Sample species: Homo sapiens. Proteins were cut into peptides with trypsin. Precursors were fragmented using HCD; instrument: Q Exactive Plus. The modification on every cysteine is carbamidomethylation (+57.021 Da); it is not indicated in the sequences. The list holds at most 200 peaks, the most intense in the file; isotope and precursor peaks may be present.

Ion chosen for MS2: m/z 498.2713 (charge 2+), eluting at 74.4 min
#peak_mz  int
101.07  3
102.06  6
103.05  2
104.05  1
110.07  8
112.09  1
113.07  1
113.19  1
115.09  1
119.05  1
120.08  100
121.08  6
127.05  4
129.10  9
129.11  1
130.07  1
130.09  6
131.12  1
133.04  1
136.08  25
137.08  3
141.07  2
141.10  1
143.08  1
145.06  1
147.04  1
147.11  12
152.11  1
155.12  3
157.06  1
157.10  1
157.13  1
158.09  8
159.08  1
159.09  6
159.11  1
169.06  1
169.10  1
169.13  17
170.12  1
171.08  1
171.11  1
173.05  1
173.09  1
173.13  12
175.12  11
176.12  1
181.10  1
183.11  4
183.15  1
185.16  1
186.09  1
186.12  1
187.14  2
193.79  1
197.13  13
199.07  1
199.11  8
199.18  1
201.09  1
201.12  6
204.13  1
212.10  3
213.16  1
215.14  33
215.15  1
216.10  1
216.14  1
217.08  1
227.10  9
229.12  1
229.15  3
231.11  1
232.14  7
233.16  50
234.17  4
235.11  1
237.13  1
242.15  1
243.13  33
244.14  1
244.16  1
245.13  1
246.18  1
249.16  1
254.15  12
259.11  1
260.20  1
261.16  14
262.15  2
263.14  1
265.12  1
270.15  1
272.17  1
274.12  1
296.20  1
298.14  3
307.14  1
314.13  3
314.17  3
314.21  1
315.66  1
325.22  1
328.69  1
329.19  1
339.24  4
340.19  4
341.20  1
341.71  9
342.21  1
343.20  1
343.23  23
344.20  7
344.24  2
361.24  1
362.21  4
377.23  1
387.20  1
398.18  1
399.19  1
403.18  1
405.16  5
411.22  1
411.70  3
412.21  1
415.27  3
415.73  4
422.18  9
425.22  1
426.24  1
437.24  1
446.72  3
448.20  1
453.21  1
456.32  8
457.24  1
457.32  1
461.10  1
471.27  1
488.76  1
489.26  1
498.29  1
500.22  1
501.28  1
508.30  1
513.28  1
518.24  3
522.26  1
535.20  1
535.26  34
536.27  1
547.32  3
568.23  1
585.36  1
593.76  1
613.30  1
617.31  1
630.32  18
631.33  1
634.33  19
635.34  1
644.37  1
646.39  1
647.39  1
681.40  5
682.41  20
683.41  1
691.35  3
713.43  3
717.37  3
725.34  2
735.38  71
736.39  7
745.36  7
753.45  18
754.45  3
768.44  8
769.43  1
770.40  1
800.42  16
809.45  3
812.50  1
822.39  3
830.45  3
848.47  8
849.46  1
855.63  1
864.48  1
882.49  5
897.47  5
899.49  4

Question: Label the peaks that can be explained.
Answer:
175.12,y1
262.15,y2
422.18,y3
535.26,y4
634.33,y5
735.38,y6
848.47,y7
261.16,b2
362.21,b3
158.09,y1-NH3
245.13,y2-NH3
405.16,y3-NH3
518.24,y4-NH3
617.31,y5-NH3
717.37,y6-H2O
830.45,y7-H2O
415.73,y7-H2O++
344.20,b3-H2O
233.16,a2
489.26,precursor-H2O++
173.13,TV-CO internal
183.11,TV-H2O internal
185.16,VL-CO internal
187.14,LT-CO internal
197.13,LT-H2O internal
201.12,TV internal
213.16,VL internal
215.14,LT internal
274.12,LC internal
296.20,LTV-H2O internal
314.21,LTV internal
112.09,immonium R-NH3
120.08,immonium F
133.04,immonium C(cam)
121.08,immonium F 13C
176.12,y1 13C
216.14,LT internal 13C
234.17,a2 13C
536.27,y4 13C
635.34,y5 13C
736.39,y6 13C

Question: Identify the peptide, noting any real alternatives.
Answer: FLTVLCSR [very strong]

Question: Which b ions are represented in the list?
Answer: b2 and b3.

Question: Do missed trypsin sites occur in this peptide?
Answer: No, none.

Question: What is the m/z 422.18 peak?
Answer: Ion: y3. m/z: 422.18. Corresponds to the last 3 residues (CSR), charge 1+.